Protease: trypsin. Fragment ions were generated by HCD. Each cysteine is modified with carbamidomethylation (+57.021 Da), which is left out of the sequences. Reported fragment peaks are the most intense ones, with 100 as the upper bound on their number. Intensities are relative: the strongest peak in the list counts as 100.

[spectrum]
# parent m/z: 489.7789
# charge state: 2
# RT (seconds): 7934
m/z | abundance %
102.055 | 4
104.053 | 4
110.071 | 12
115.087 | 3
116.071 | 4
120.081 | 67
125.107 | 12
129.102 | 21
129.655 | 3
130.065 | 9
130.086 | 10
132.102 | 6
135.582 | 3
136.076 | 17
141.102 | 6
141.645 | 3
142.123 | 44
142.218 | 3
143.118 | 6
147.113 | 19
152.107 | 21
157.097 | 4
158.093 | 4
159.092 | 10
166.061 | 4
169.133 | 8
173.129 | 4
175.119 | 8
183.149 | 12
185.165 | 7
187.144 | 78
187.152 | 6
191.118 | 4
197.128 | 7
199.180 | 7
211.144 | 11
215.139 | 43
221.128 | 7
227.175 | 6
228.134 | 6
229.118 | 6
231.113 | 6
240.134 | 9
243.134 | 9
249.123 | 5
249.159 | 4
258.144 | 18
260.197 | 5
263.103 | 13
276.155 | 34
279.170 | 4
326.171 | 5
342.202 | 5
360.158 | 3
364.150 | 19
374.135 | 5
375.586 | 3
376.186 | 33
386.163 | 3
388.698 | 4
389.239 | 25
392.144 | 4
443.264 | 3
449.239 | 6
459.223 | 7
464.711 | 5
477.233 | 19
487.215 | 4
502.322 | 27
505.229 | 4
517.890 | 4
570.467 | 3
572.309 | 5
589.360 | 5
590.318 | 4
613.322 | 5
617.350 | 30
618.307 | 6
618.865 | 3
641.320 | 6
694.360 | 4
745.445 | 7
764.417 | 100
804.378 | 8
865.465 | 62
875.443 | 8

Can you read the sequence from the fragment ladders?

Charge 2+ and m/z 489.7789 put the neutral mass of the precursor at 977.543 Da.

y ladder from the C-terminus, baseline water + proton = 19.018:
y1 147.113: +128.095 = K
y2 276.155: +129.042 = E
y3 389.239: +113.084 = L/I
y4 502.322: +113.083 = L/I
y5 617.350: +115.028 = D
y6 764.417: +147.067 = F
y7 865.465: +101.048 = T
From the end of the y ladder to the whole peptide (MH+): 113.09 = L/I

b series, reading in from the N-terminus, initial value a proton (1.007):
b2 215.139: +214.132 = maybe L/I + T; order not shown
b4 477.233: +262.094 = maybe D + F, or M + M; order not shown
b5 590.318: +113.085 = L/I
The whole peptide (MH+ - H2O) lies 370.22 above the last b ion, matching an unresolved gap

LTFDLIEK matches; calculated mass 977.543 Da. Caveat: nothing in these steps tells L from I.

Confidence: firm
What each peak is:
764.417  y6
187.144  a2
120.081  F immonium
865.465  y7
215.139  b2
276.155  y2
376.186  int(FDL)
617.350  y5
502.322  y4
389.239  y3
129.102  y1-H2O
364.150  int(TFD)
477.233  b4
147.113  y1
258.144  y2-H2O
263.103  int(FD)
130.086  y1-NH3
243.134  int(IE)
199.180  int(LI-CO)
221.128  int(TF-CO)
197.128  b2-H2O
459.223  b4-H2O
231.113  int(TF-H2O)
229.118  int(DL)
449.239  a4
227.175  int(LI)
342.202  int(DLI)
249.123  int(TF)
572.309  b5-H2O
590.318  b5
102.055  E immonium